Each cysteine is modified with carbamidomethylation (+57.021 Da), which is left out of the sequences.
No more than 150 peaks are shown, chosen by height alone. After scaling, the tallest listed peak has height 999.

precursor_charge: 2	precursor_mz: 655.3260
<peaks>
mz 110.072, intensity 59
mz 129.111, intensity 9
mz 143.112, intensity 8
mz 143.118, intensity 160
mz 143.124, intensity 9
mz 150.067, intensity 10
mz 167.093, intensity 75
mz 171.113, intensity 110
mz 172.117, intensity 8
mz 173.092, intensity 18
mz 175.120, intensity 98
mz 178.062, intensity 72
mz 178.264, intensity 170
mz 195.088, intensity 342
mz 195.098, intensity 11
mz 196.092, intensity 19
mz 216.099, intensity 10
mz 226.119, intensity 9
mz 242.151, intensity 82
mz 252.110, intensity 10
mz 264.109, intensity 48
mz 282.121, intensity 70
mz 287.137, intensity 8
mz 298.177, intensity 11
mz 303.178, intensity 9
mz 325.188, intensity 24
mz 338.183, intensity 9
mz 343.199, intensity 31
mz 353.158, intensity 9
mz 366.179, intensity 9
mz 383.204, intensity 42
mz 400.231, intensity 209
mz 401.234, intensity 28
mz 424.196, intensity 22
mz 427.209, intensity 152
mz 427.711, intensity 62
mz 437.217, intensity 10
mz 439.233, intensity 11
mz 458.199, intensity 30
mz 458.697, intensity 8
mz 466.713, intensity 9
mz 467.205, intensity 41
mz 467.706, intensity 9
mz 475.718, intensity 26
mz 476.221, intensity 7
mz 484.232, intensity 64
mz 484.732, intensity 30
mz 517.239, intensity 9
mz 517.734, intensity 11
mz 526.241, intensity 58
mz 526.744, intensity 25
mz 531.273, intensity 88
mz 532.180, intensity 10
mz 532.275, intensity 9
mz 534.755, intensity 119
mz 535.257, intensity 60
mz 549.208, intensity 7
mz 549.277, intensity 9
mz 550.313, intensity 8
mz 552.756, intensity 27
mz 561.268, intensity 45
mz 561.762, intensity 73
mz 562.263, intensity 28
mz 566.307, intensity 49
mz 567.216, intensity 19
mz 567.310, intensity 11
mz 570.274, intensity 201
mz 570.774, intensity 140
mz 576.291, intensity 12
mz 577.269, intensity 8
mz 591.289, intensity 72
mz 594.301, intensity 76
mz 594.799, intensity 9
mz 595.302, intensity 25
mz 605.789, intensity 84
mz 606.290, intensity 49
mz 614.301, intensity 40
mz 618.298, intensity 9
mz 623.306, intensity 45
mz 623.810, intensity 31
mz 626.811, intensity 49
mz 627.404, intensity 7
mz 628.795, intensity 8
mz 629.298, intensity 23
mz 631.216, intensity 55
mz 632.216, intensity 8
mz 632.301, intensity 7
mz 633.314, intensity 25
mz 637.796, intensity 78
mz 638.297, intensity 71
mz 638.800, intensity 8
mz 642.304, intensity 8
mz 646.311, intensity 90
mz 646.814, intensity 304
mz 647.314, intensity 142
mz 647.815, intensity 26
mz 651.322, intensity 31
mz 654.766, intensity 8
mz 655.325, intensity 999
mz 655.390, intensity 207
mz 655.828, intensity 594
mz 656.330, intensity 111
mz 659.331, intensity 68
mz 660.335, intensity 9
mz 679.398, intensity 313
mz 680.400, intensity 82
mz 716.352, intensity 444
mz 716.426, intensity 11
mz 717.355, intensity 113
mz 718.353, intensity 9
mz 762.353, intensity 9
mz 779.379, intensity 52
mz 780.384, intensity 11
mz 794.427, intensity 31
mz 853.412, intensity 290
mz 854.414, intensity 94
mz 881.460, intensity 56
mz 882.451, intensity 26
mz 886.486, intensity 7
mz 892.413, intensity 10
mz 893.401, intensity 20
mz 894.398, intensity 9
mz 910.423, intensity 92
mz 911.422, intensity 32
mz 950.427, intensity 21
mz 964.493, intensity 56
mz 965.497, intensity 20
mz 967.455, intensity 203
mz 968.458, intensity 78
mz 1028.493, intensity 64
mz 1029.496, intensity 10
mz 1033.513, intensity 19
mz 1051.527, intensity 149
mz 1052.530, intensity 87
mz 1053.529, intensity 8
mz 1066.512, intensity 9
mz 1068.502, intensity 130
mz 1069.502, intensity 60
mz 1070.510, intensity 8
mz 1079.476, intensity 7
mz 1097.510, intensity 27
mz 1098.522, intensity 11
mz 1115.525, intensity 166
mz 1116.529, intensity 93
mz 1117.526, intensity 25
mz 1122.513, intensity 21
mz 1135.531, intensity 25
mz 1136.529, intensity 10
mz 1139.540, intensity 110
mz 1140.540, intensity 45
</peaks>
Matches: {"GIATNHGQMPQR": "almost certain"}
Modifications: none; Backbone bonds with an ion: 11 of 11; Observed mass: 1308.637 Da
Interpreted peaks: 110.072 -> imm(H), 143.118 -> a_2, 167.093 -> HG-CO internal, 171.113 -> b_2, 172.117 -> b_2 M+1, 173.092 -> AT internal, 175.120 -> y_1, 195.088 -> HG internal, 196.092 -> HG internal M+1, 216.099 -> TN internal, 226.119 -> PQ internal, 242.151 -> b_3, 252.110 -> NH internal, 287.137 -> ATN internal, 303.178 -> y_2, 325.188 -> b_4-H2O, 343.199 -> b_4, 353.158 -> TNH internal, 383.204 -> y_3-NH3, 400.231 -> y_3, 401.234 -> y_3 M+1, 424.196 -> ATNH internal, 427.209 -> y_7++, 427.711 -> y_7++ M+1, 439.233 -> b_5-H2O, 475.718 -> y_8-NH3++, 476.221 -> y_8-NH3++ M+1, 484.232 -> y_8++, 484.732 -> y_8++ M+1, 526.241 -> y_9-NH3++, 526.744 -> y_9-NH3++ M+1, 531.273 -> y_4, 532.275 -> y_4 M+1, 534.755 -> y_9++, 535.257 -> y_9++ M+1, 561.268 -> y_10-H2O++, 561.762 -> y_10-NH3++, 562.263 -> y_10-NH3++ M+1, 566.307 -> a_6, 567.310 -> a_6 M+1, 570.274 -> y_10++, 570.774 -> y_10++ M+1, 576.291 -> b_6-H2O, 577.269 -> b_6-NH3, 594.301 -> b_6, 595.302 -> b_6 M+1, 618.298 -> y_11-NH3++, 626.811 -> y_11++, 633.314 -> b_7-H2O, 642.304 -> y_5-NH3, 646.814 -> precursor-NH3++, 647.314 -> precursor-NH3++ M+1, 647.815 -> precursor-NH3++ M+2, 651.322 -> b_7, 655.325 -> precursor++, 655.828 -> precursor++ M+1, 656.330 -> precursor++ M+2, 659.331 -> y_5, 660.335 -> y_5 M+1, 716.352 -> y_6, 717.355 -> y_6 M+1, 718.353 -> y_6 M+2, 762.353 -> b_8-NH3, 779.379 -> b_8, 780.384 -> b_8 M+1, 853.412 -> y_7, 854.414 -> y_7 M+1, 892.413 -> b_9-H2O, 893.401 -> b_9-NH3, 894.398 -> b_9-NH3 M+1, 910.423 -> b_9, 911.422 -> b_9 M+1, 950.427 -> y_8-NH3, 967.455 -> y_8, 968.458 -> y_8 M+1, 1068.502 -> y_9, 1069.502 -> y_9 M+1, 1070.510 -> y_9 M+2, 1122.513 -> y_10-NH3, 1135.531 -> b_11, 1136.529 -> b_11 M+1, 1139.540 -> y_10, 1140.540 -> y_10 M+1

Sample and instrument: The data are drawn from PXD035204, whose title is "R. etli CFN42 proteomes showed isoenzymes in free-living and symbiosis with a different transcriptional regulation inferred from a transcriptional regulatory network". The sample comes from Rhizobium etli CFN 42. Sample details: strain: CFN42; material: free-living cells; setting: free-living culture; time: 6 h growth; medium: minimal medium with ammonium chloride and succinate. The enzyme used for digestion was trypsin. Fragmentation: HCD; instrument: LTQ.